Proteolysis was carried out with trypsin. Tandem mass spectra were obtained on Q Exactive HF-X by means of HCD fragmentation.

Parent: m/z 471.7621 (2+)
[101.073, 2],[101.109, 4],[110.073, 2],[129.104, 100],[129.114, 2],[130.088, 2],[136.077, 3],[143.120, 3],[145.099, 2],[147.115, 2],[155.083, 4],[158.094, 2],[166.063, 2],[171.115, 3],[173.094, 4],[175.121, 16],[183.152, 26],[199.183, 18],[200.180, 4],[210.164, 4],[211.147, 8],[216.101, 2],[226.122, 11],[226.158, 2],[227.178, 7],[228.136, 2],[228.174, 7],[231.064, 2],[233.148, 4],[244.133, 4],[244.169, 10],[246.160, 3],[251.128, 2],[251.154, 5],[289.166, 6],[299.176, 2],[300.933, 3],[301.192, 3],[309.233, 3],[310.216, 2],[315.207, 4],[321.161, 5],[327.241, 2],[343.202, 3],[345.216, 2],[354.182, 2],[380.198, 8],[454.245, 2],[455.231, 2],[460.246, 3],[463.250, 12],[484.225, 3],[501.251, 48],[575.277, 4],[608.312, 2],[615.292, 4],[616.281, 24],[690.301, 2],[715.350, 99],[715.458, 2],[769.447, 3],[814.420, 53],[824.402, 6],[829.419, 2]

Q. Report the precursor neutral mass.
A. 941.510 Da; that is (m/z − 1.00728) times 2.

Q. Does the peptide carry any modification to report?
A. No, nothing to report.

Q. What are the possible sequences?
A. KVVDYYR
Conf.: almost certain
Lower-ranked matches: n/a

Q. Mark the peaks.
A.
y1	175.121
y3	501.251
y4	616.281
y5	715.350
y6	814.420
b2	228.174
b3	327.241
y1-NH3	158.094
y2-NH3	321.161
y3-NH3	484.225
b2-H2O	210.164
b2-NH3	211.147
b3-H2O	309.233
b3-NH3	310.216
a1	101.109
a2	200.180
prec-NH3 2+	463.250
imm R	129.114
imm Y	136.077

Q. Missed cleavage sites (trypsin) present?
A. The chain stayed uncut after K1, which makes 1.